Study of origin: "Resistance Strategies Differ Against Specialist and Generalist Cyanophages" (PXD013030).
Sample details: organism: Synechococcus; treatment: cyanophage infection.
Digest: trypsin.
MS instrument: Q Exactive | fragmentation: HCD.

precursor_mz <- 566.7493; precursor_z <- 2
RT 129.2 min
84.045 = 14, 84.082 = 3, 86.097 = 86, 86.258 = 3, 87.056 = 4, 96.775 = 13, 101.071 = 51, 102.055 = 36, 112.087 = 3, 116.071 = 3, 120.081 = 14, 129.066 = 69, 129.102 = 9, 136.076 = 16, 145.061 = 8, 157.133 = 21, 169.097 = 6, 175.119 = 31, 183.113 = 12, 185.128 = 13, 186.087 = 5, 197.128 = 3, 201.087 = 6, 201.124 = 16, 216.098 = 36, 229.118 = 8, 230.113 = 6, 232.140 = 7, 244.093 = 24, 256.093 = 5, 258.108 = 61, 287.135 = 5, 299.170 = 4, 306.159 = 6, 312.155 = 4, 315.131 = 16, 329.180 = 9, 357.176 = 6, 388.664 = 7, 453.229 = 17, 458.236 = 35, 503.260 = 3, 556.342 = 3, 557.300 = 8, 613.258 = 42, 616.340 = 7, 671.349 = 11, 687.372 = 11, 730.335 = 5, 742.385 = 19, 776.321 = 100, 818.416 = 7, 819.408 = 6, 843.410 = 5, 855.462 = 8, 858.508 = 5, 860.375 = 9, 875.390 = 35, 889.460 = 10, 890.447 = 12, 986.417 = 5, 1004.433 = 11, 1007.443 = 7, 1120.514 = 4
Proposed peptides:
1) GAQ[Deamidated]VYC[Carbamidomethyl]FMR [99%]
Error: -0.1 ppm | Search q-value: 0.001 | Residues whose order the peaks leave open: G1-A2
Fragment ions:
175.119  y1
306.159  y2
453.229  y3
613.258  y4
776.321  y5
388.664  y5^2
875.390  y6
1004.433  y7
129.066  b2
258.108  b3
357.176  b4
101.071  a2
230.113  a3
329.180  a4
201.087  AQ[Deamidated] internal
201.124  Q[Deamidated]V-28 internal
229.118  Q[Deamidated]V internal
112.087  Imm-R-17
120.081  Imm-F
136.076  Imm-Y